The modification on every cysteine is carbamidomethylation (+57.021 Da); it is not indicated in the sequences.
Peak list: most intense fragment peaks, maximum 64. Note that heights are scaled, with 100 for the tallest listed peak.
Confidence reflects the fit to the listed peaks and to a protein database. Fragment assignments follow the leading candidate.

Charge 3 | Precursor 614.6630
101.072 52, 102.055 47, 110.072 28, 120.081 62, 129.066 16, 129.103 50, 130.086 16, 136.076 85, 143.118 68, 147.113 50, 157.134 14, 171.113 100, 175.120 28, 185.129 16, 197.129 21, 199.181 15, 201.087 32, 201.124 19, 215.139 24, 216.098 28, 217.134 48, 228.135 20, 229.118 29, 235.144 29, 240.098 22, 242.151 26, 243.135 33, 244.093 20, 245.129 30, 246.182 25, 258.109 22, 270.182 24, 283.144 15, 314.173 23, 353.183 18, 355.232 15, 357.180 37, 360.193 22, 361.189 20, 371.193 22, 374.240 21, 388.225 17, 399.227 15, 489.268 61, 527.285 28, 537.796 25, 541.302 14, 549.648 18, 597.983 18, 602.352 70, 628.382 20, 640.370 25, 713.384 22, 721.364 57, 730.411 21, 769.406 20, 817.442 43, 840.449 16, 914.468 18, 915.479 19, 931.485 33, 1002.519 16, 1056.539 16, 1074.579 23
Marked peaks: 171.11: b2, 602.35: y5, 143.12: a2, 489.27: y4, 101.07: immonium Q, 129.10: y1-H2O, 147.11: y1, 102.06: immonium E, 817.44: y7, 357.18: int(VEQ), 931.49: y8, 527.29: b5, 246.18: y2, 640.37: b6, 270.18: b3, 314.17: int(LEA), 713.38: y6-NH3, 371.19: int(EQL), 730.41: y6, 374.24: y3, 769.41: b7, 915.48: y8-NH3 M+1, 353.18: int(EQL-H2O), 914.47: y8-NH3, 130.09: y1-NH3, 840.45: b8, 1002.52: y9, 1056.54: y10-NH3, 399.23: b4
Candidate: VAVEQLEAANSQIDQVK
Est. probability: 99%
Mods: none
Formula: C78H132N22O29
Monoisotopic mass: 1840.9531 Da
Precursor error: +7.7 ppm
Explained intensity: 51%
Cleavages seen: 15 of 16
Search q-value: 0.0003
Precursor neutral mass: 1840.967 Da
Order not shown by the fragments: V1-A2

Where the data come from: Protein digestion was performed with trypsin. Fragmentation by HCD; spectra measured on Q Exactive.